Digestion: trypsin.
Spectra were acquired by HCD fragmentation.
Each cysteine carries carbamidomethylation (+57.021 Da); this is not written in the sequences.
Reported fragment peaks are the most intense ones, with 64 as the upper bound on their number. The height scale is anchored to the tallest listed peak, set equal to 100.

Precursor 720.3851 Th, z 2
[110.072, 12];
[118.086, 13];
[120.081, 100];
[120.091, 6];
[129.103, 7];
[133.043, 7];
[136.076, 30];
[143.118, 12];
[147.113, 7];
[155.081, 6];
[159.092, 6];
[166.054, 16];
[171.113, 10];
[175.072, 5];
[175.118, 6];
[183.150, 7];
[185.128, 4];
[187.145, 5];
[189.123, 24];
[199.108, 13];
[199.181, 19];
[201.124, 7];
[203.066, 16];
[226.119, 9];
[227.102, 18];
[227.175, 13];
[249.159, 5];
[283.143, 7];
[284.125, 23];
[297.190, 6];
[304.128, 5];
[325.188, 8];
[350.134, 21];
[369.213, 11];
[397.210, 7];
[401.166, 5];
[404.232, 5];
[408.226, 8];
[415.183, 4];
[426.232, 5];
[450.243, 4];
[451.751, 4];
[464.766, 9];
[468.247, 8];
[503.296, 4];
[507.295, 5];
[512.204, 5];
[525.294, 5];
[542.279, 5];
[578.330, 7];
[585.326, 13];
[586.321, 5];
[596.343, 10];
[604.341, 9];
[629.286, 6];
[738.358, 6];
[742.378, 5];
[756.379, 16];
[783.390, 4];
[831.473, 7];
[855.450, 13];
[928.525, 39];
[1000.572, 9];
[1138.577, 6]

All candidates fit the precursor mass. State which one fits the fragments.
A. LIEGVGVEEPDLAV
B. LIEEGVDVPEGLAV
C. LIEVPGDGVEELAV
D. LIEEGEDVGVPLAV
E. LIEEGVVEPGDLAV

B: LIEEGVDVPEGLAV. Matched b and y ions stand at 4 for A, 8 for B, 4 for C, 5 for D and 5 for E.

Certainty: 99%
Fragment annotation:
118.086: y1
171.113: y2-H2O
189.123: y2
199.181: a2
227.175: b2
542.279: b5
585.326: y6
738.358: b7-H2O
756.379: b7
855.450: b8
1138.577: b11